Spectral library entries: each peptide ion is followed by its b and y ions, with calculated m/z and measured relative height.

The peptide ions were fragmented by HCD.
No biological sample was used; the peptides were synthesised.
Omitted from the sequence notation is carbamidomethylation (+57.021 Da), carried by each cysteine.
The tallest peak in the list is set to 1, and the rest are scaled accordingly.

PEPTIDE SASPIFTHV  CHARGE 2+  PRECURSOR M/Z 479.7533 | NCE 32
118.086 -- 0.10 "y_1+"
159.076 -- 0.79 "b_2+"
246.108 -- 0.20 "b_3+"
255.145 -- 0.70 "y_2+"
308.676 -- 0.03 "y_5++"
356.193 -- 0.42 "y_3+"
357.203 -- 1.00 "y_6++"
400.719 -- 0.13 "y_7++"
503.261 -- 0.76 "y_4+"
616.345 -- 0.45 "y_5+"
713.398 -- 0.52 "y_6+"
800.430 -- 0.25 "y_7+"

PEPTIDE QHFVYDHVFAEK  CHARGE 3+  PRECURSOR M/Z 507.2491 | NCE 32
147.113 -- 1.00 "y_1+"
266.125 -- 0.12 "b_2+"
276.155 -- 0.30 "y_2+"
347.193 -- 0.29 "y_3+"
365.698 -- 0.35 "y_6++"
413.193 -- 0.09 "b_3+"
423.211 -- 0.10 "y_7++"
464.209 -- 0.06 "b_7++"
494.261 -- 0.99 "y_4+"
504.743 -- 0.72 "y_8++"
512.262 -- 0.02 "b_4+"
513.743 -- 0.05 "b_8++"
554.277 -- 0.18 "y_9++"
593.329 -- 0.44 "y_5+"
627.811 -- 0.30 "y_10++"
687.317 -- 0.04 "b_11++"
730.388 -- 0.17 "y_6+"
790.352 -- 0.04 "b_6+"
845.415 -- 0.16 "y_7+"
927.411 -- 0.04 "b_7+"
1008.479 -- 0.22 "y_8+"

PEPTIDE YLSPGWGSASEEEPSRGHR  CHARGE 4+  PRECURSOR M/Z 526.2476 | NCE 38
175.119 -- 0.50 "y_1+"
277.155 -- 0.21 "b_2+"
312.178 -- 0.03 "y_2+"
355.196 -- 0.43 "y_6++"
364.187 -- 0.09 "b_3+"
369.199 -- 0.09 "y_3+"
419.718 -- 0.22 "y_7++"
484.239 -- 0.38 "y_8++"
518.261 -- 0.07 "b_5+"
548.760 -- 0.29 "y_9++"
580.268 -- 0.05 "y_16+++"
592.276 -- 1.00 "y_10++"
627.795 -- 0.39 "y_11++"
671.311 -- 0.26 "y_12++"
699.821 -- 0.58 "y_13++"
709.385 -- 0.08 "y_6+"
761.362 -- 0.05 "b_7+"
792.861 -- 0.08 "y_14++"
821.372 -- 0.27 "y_15++"
869.898 -- 0.01 "y_16++"
967.470 -- 0.01 "y_8+"

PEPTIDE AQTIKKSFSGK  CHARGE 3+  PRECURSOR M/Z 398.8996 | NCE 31
147.113 -- 0.12 "y_1+"
200.103 -- 0.49 "b_2+"
204.134 -- 0.21 "y_2+"
291.166 -- 0.31 "y_3+"
301.151 -- 0.08 "b_3+"
327.184 -- 0.09 "y_6++"
391.232 -- 0.46 "y_7++"
438.235 -- 0.21 "y_4+"
447.774 -- 0.22 "y_8++"
452.766 -- 0.02 "b_8++"
498.298 -- 1.00 "y_9++"
524.793 -- 0.02 "b_10++"
525.267 -- 0.58 "y_5+"
562.327 -- 0.13 "y_10++"
653.362 -- 0.57 "y_6+"
781.457 -- 0.53 "y_7+"
894.541 -- 0.04 "y_8+"
995.588 -- 0.02 "y_9+"

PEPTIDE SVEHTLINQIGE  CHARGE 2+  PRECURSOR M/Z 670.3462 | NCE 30
148.060 -- 0.20 "y_1+"
187.108 -- 0.13 "b_2+"
205.082 -- 0.51 "y_2+"
318.166 -- 0.16 "y_3+"
334.174 -- 0.03 "b_6++"
390.716 -- 0.03 "b_7++"
446.225 -- 0.07 "y_4+"
447.738 -- 0.27 "b_8++"
453.209 -- 0.10 "b_4+"
511.767 -- 0.45 "b_9++"
554.257 -- 0.22 "b_5+"
560.267 -- 0.07 "y_5+"
568.309 -- 0.04 "b_10++"
667.341 -- 0.51 "b_6+"
780.425 -- 0.71 "b_7+"
894.468 -- 0.39 "b_8+"
1022.527 -- 1.00 "b_9+"
1135.611 -- 0.10 "b_10+"

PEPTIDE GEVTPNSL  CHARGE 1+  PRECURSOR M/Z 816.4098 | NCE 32
187.071 -- 0.10 "b_2+"
219.134 -- 0.02 "y_2+"
286.140 -- 0.14 "b_3+"
333.177 -- 0.09 "y_3+"
387.187 -- 0.14 "b_4+"
430.230 -- 1.00 "y_4+"
531.277 -- 0.18 "y_5+"
685.315 -- 0.01 "b_7+"